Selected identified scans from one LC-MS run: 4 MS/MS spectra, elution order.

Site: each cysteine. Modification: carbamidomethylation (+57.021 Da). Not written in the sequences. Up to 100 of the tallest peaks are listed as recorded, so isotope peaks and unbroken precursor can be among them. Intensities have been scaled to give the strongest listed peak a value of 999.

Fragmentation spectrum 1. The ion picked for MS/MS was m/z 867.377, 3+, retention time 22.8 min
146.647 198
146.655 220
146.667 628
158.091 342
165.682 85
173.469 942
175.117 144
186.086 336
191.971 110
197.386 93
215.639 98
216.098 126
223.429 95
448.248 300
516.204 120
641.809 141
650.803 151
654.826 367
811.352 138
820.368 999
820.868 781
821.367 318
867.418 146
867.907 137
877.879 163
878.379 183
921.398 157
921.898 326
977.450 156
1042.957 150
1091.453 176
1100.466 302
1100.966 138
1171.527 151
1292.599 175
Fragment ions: 175.12 [y1 +R], 448.25 [y4 +SVS], 977.45 [y9], 1171.53 [y11 +GH], 820.37 [y15++], 877.88 [y16++ +D], 921.40 [y17++ +S], 186.09 [b2 +NA], 516.20 [b5 +SQD], 811.35 [y15-H2O++], 1091.45 [y20-NH3++], 158.09 [a2], 216.10 [internal-SQ], 820.87 [y15++ 13C], 821.37 [y15++ 13C2], 878.38 [y16++ 13C], 921.90 [y17++ 13C]
Match: NASQDNQSDPNEQGHQNTADSVSR selected as M+1
Match confidence: 85%
Calculated monoisotopic mass: 2598.0927 Da; Explained intensity: 54%; Protein match: Arfaptin-1 (H4Q32_005294, A0ABQ8N0D6); Position in protein: 11-34; Residues whose order the peaks leave open: N1-A2, S3-D5, N6-Q7, P10-Q13, G14-H15, Q16-D20, S21-S23

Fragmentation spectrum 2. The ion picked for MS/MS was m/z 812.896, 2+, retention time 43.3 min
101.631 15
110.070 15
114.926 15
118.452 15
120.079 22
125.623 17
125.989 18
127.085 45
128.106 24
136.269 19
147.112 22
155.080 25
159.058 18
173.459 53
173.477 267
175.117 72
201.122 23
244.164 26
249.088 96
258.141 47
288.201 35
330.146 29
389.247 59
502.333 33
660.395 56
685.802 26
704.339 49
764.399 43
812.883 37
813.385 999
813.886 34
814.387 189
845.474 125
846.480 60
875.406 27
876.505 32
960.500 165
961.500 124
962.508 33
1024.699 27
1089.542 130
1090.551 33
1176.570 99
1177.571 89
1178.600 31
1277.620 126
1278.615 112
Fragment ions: 175.12 [y1 +R], 288.20 [y2 +I], 389.25 [y3 +T], 502.33 [y4 +L], 660.40 [y6 +GT], 845.47 [y8 +GQ], 960.50 [y9 +N(+0.98)], 1089.54 [y10 +E], 1176.57 [y11 +S], 1277.62 [y12 +T], 201.12 [b2 +VT], 330.15 [b3-H2O], 812.88 [prec++], 249.09 [internal-TM(+15.99)], 846.48 [y8 13C], 961.50 [y9 13C], 962.51 [y9 13C2], 1090.55 [y10 13C], 1177.57 [y11 13C], 1278.62 [y12 13C]
Match: VTM(+15.99)TSEN(+0.98)GQGTLTIR
Match confidence: 99%
Calculated monoisotopic mass: 1623.7774 Da; Explained intensity: 42%; Protein match: Basement membrane-specific heparan sulfate proteoglycan core protein (H4Q32_015702, A0ABQ8LG78); Position in protein: 315-329; Residues whose order the peaks leave open: V1-T2, G8-Q9, G10-T11

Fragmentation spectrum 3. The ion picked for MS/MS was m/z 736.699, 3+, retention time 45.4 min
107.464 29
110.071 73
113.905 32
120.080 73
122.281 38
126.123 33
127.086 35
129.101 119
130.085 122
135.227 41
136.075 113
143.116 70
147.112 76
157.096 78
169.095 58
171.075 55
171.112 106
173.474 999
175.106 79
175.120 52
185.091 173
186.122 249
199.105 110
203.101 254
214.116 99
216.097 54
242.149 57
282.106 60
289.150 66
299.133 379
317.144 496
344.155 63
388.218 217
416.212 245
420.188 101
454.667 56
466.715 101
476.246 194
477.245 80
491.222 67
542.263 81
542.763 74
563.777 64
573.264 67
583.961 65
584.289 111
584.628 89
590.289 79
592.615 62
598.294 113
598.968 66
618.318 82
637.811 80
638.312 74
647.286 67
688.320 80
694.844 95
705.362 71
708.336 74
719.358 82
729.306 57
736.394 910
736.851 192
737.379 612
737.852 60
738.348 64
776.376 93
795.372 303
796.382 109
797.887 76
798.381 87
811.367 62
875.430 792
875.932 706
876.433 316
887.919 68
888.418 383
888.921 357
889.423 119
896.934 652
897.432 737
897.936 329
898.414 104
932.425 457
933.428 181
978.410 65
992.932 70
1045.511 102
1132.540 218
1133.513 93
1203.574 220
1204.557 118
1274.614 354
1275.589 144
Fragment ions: 175.12 [y1 +R], 738.35 [y8], 795.37 [y9 +G], 932.43 [y10 +H], 466.72 [y10++], 1045.51 [y11 +I], 1132.54 [y12 +S], 1203.57 [y13 +A], 1274.61 [y14 +A], 637.81 [y14++], 203.10 [b2 +TT], 317.14 [b3 +N], 416.21 [b4 +V], 185.09 [b2-H2O], 299.13 [b3-H2O], 175.11 [a2], 289.15 [a3], 388.22 [a4], 110.07 [imm H], 136.08 [imm Y], 638.31 [y14++ 13C], 796.38 [y9 13C], 933.43 [y10 13C]
Match: TTNVPTYRAASIHGGAGGYGTR selected as M+1
Match confidence: 90%
Calculated monoisotopic mass: 2206.0879 Da; Explained intensity: 27%; Protein match: Type I cytoskeletal 18 (ROHU_030168, A0A498L7I0); Position in protein: 29-50; Residues whose order the peaks leave open: P5-R8, G15-T21

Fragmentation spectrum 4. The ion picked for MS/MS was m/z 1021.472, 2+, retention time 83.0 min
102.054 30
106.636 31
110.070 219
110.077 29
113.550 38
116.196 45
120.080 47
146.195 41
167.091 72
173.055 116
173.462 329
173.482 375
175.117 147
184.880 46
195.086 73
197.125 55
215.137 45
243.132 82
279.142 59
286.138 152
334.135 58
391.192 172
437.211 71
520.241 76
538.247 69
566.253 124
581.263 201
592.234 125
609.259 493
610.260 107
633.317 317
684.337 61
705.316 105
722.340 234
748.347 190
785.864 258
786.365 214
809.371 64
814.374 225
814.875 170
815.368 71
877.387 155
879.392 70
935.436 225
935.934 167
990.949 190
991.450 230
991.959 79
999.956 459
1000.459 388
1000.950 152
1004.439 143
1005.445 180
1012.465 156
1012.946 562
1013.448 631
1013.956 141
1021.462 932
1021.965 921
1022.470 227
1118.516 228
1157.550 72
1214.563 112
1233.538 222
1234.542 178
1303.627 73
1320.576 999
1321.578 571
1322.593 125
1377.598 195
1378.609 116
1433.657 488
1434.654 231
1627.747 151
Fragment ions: 175.12 [y1 +R], 391.19 [y3 +SE], 520.24 [y4 +E], 633.32 [y5 +L], 748.35 [y6 +D], 877.39 [y7 +E], 1005.45 [y8 +Q], 1118.52 [y9 +L], 1233.54 [y10 +D], 1320.58 [y11 +S], 1433.66 [y12 +I], 785.86 [y13++ +H], 1627.75 [y14 +G], 814.37 [y14++], 935.44 [y16++ +LE], 173.06 [b1 +(+43.01)-E], 286.14 [b2 +L], 609.26 [b5 +EGH], 722.34 [b6 +I], 809.37 [b7 +S], 705.32 [b12++], 581.26 [a5], 1012.47 [prec-H2O++], 1012.95 [prec-NH3++], 1021.46 [prec++], 167.09 [internal-GH-CO], 195.09 [internal-GH], 215.14 [internal-LE-CO], 243.13 [internal-LE], 437.21 [internal-LEGH], 102.05 [imm E], 110.07 [imm H], 610.26 [b5 13C], 786.37 [y13++ 13C], 814.88 [y14++ 13C], 935.93 [y16++ 13C], 1013.45 [prec-NH3++ 13C], 1013.96 [prec-NH3++ 13C2], 1021.97 [prec++ 13C], 1022.47 [prec++ 13C2], 1234.54 [y10 13C], 1321.58 [y11 13C], 1434.65 [y12 13C]
Match: (+43.01)-ELEGHISDLQEDLESER
Match confidence: 90%
Calculated monoisotopic mass: 2040.9236 Da; Explained intensity: 74%; Protein match: Myosin-11-like isoform X1 (ROHU_015601, A0A498NNZ3); Position in protein: 991-1007; Residues whose order the peaks leave open: S15-E16

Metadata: The biological source of the sample is Labeo rohita. SDS lysis, FASP trypsin digestion, C18 tip cleanup; 1 ug peptides on Easy-nLC 1200 with Orbitrap Fusion, 120 min gradient, DDA, label-free quantification. Experimental condition: material: intestine tissue; treatment: vehicle (PBS injection); time: 48 hours post infection. The protein sample was treated with trypsin for digestion. Instrument and fragmentation method: Orbitrap Fusion, HCD.